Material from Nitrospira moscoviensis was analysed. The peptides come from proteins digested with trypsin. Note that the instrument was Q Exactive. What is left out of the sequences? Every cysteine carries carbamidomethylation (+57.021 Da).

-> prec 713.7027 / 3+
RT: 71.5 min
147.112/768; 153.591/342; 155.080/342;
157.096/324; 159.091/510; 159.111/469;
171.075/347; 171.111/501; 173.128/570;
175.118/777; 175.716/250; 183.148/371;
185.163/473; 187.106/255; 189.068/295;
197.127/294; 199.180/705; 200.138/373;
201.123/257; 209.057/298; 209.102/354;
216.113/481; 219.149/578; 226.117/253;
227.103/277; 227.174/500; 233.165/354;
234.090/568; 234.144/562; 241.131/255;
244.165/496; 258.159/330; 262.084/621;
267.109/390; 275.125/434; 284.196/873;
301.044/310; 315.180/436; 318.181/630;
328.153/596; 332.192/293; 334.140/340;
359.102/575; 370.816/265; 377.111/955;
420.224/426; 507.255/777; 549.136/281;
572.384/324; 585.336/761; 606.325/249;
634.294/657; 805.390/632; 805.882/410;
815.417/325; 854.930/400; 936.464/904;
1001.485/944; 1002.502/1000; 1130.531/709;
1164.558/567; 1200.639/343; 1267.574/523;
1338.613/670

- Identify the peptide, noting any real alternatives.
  {"LGLFVTAVAHEGETEPELAR": "confident"}

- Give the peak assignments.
  175.118 y1
585.336 y5
815.417 y7
1001.485 y9
1130.531 y10
1267.574 y11
634.294 y11++
1338.613 y12
805.390 y15++
854.930 y16++
171.111 b2
284.196 b3
318.181 GLF internal
Probable second peptide in the scan: CTDLGCLVSWSK, 2+, precursor 713.33. Ions: y1 147.112, y2 234.144, b2 262.084, b3 377.111, y3 420.224, y4 507.255, y5 606.325, y10 1164.558